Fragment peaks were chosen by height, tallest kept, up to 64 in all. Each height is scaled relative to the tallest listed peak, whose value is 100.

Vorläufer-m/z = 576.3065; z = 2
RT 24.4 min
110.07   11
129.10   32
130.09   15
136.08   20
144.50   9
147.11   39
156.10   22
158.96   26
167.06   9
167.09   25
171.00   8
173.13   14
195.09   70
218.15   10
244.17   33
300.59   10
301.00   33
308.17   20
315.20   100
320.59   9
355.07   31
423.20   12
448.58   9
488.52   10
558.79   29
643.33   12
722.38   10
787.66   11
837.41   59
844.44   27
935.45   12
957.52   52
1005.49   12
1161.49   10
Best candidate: GHLDK[Carboxymethyl]LDPAK (75%)
Peak identities: y3 = 315.20, b2 = 195.09, b7 = 837.41, y8 = 957.52, y1 = 147.11, y1-H2O = 129.10, y7 = 844.44, a2 = 167.09, b3 = 308.17, y1-NH3 = 130.09, b4 = 423.20, b9 = 1005.49, H immonium = 110.07, y2 = 218.15, b6 = 722.38

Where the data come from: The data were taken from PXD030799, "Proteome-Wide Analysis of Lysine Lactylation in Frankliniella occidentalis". Organism(s): Frankliniella sp. BIOUG14947-G11. The sample: material: whole insect; extract: anti-lactyllysine immunoaffinity enrichment. The sample was digested using trypsin. Fragmentation: HCD; instrument: Q Exactive HF.